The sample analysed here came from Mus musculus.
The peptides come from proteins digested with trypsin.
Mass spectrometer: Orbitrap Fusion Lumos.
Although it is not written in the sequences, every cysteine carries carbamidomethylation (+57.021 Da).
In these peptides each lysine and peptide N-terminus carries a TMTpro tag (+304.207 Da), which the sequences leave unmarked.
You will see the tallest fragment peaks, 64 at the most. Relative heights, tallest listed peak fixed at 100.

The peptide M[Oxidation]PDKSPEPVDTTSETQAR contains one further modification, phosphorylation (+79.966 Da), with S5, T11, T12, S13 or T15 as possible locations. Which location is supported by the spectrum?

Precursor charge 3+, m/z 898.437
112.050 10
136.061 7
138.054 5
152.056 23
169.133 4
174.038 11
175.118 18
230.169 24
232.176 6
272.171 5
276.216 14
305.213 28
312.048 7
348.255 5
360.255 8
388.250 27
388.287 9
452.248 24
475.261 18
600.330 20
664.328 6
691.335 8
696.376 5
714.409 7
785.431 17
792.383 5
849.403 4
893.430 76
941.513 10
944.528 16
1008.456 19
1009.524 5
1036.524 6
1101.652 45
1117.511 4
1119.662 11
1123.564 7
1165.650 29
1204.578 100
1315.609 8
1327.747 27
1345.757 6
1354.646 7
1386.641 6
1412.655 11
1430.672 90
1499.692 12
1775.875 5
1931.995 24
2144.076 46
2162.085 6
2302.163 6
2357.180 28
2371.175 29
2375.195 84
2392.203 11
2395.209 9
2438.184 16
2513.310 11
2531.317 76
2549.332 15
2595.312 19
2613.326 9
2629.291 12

With the modification on S5 there is a fit to y8 at 893.430, y11 at 1204.578 and y13 at 1430.672; with it on T11 there is not. Evidence: y8 at 893.430, y11 at 1204.578 and y13 at 1430.672. Fits S5. Does not fit T12. On the basis of y8 at 893.430, y11 at 1204.578 and y13 at 1430.672, the site that fits is S5, not S13. Site assignment: S5 (M[Oxidation]PDKS[Phospho]PEPVDTTSETQAR).

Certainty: 99%
Peak annotations: 175.12 -> y1 +R, 475.26 -> y4 +TQA, 691.34 -> y6 +SE, 792.38 -> y7 +T, 893.43 -> y8 +T, 1008.46 -> y9 +D, 1204.58 -> y11 +PV, 1430.67 -> y13 +PE, 452.25 -> b1 +M[Oxidation], 664.33 -> b3 +PD, 1315.61 -> y12-H2O, 1412.66 -> y13-H2O, 1499.69 -> y14-H3PO4, 1932.00 -> y15-H3PO4, 2144.08 -> y17-H3PO4, 600.33 -> b3-CH4SO, 1165.65 -> b5-H3PO4, 696.38 -> b7-H3PO4^2+, 305.21 -> whole tag